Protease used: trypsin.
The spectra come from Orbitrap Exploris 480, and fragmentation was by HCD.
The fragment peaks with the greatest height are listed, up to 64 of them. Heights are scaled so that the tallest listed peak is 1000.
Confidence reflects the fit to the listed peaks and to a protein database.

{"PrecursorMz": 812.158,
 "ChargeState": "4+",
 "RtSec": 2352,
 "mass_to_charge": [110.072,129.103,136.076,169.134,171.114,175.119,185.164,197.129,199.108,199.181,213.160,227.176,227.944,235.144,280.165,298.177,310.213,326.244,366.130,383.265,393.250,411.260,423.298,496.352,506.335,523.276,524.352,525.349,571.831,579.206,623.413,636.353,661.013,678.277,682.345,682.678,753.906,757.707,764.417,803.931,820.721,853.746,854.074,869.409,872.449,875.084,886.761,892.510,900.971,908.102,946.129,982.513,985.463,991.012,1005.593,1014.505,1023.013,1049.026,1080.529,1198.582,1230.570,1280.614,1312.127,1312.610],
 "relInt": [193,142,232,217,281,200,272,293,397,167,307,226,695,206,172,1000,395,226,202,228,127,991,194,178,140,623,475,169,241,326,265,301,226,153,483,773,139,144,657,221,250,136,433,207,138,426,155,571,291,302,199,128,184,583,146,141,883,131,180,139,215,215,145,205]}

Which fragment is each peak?
- y1 +R, 175.119
- y4 +PNH, 523.276
- y5 +L, 636.353
- y6 +Q, 764.417
- y7 +K, 892.510
- y8 +L, 1005.593
- y9^2 +H, 571.831
- y13^2, 803.931
- y14^2 +H, 872.449
- y15^2 +G, 900.971
- y17^2 +PM(+15.99), 1023.013
- y17^3, 682.345
- y18^2 +D, 1080.529
- y21^2 +GDQ, 1230.570
- y21^3, 820.721
- y22^2 +Y, 1312.127
- y22^3, 875.084
- y23^3 +V, 908.102
- b2 +TP, 199.108
- b3 +V, 298.177
- b4 +L, 411.260
- b5 +I, 524.352
- b6 +V, 623.413
- y17-CH4SO^2, 991.012
- y17-NH3^2, 1014.505
- y21-CH4SO^2, 1198.582
- b3-H2O, 280.165
- b4-H2O, 393.250
- b5-H2O, 506.335
- a2, 171.114
- a4, 383.265
- a5, 496.352
- PV-CO internal, 169.134
- VL-CO internal, 185.164
- PV internal, 197.129
- LI-CO internal, 199.181
- VL internal, 213.160
- LI internal, 227.176
- PVL internal, 310.213
- VLI internal, 326.244
- PVLI internal, 423.298
- immonium H, 110.072
- immonium Y, 136.076
- y17^3+i, 682.678

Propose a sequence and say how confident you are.
TPVLIVYGDQDPM(+15.99)GHTSFEHLKQLPNHR (prob. 99%)

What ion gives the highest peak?
m/z: 298.177 | Ion: b3 | Description: the first 3 residues (TPV), charge 1+

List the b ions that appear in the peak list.
b2, b3, b4, b5 and b6.